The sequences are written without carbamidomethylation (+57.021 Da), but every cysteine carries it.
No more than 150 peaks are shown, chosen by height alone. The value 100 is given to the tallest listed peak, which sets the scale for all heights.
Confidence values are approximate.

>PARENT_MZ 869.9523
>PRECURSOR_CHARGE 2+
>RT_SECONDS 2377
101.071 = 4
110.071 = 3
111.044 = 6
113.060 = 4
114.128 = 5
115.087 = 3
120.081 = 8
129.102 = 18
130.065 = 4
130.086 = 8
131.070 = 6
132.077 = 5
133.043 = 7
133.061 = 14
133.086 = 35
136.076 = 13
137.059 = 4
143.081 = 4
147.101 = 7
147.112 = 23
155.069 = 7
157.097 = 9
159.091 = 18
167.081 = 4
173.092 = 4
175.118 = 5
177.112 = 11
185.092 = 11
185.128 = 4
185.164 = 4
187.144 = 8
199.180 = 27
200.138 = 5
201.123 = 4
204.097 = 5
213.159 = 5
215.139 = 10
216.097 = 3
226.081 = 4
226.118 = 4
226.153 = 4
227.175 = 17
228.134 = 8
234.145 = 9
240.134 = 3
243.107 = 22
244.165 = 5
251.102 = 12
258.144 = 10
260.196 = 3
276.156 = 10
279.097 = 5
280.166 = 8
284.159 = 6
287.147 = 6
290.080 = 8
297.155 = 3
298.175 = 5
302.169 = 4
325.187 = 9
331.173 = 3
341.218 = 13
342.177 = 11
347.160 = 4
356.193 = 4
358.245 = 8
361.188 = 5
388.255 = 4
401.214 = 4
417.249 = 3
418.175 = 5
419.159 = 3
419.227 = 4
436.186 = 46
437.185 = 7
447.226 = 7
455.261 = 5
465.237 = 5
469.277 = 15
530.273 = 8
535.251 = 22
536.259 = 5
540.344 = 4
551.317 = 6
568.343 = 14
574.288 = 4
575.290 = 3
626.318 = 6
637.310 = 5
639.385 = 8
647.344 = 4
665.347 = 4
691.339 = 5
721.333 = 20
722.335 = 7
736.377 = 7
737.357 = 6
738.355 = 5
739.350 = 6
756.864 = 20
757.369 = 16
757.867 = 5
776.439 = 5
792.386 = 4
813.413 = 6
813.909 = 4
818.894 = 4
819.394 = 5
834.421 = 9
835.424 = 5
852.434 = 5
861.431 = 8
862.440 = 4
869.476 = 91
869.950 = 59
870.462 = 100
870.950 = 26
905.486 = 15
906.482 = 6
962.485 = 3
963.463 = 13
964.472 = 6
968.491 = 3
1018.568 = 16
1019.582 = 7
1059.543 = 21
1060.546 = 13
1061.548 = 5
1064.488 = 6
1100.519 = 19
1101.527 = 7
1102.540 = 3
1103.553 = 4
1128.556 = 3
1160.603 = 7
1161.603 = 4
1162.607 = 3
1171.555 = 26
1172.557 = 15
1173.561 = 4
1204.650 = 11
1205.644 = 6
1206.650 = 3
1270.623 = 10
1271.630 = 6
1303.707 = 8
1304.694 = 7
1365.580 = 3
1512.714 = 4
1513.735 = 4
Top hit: LINQVAHEIWVCEK (99%)
Molecular formula: C78H123N21O22S
Calculated mass: 1737.8872 Da
Precursor error: +1.6 ppm
Cleavages seen: 13 of 13
Protein: ABC transporter F family member 1 (ABCF1, Q9FJH6)
Residues: 557-570
Residues whose order the peaks leave open: none
Annotated peaks: Imm-Q = 101.07; Imm-H = 110.07; y(1)-H2O+ = 129.10; y(1)-NH3+ = 130.09; Imm-C(cam) = 133.04; y(1)+ = 147.11; Imm-W = 159.09; a(2)+ = 199.18; internal-IN-CO = 200.14; b(2)+ = 227.18; internal-IN = 228.13; internal-NQ = 243.11; y(2)-H2O+ = 258.14; y(2)+ = 276.16; internal-CE = 290.08; b(3)+ = 341.22; internal-NQV = 342.18; internal-INQ = 356.19; y(3)-H2O+ = 418.18; y(3)-NH3+ = 419.16; y(3)+ = 436.19; y(3)+ iso1 = 437.19; internal-INQV = 455.26; b(4)+ = 469.28; y(4)+ = 535.25; y(4)+ iso1 = 536.26; b(5)-NH3+ = 551.32; b(5)+ = 568.34; b(6)+ = 639.39; y(11)-NH3++ = 691.34; y(5)+ = 721.33; y(5)+ iso1 = 722.34; y(12)++ = 756.86; y(12)++ iso1 = 757.37; y(12)++ iso2 = 757.87; b(7)+ = 776.44; y(13)++ = 813.41; y(13)++ iso1 = 813.91; y(6)+ = 834.42; y(6)+ iso1 = 835.42; p-NH3++ = 861.43; p++ = 869.95; b(8)+ = 905.49; b(8)+ iso1 = 906.48; y(7)+ = 963.46; y(7)+ iso1 = 964.47; b(9)+ = 1018.57; y(8)+ = 1100.52; y(8)+ iso1 = 1101.53; y(8)+ iso2 = 1102.54; y(9)+ = 1171.56; y(9)+ iso1 = 1172.56; y(9)+ iso2 = 1173.56; b(10)+ = 1204.65; b(10)+ iso1 = 1205.64; b(10)+ iso2 = 1206.65; y(10)+ = 1270.62; y(10)+ iso1 = 1271.63; b(11)+ = 1303.71; y(12)+ = 1512.71

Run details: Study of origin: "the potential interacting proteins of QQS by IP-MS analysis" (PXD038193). The sample was taken from Arabidopsis thaliana. Sample conditions: material: anthers; time: flower stage 12-15; genotype: QQS overexpression (35S:QQS-GFP); extract: anti-GFP immunoprecipitation. Cleavage enzyme: trypsin. The instrument was LTQ, and the fragmentation method was HCD.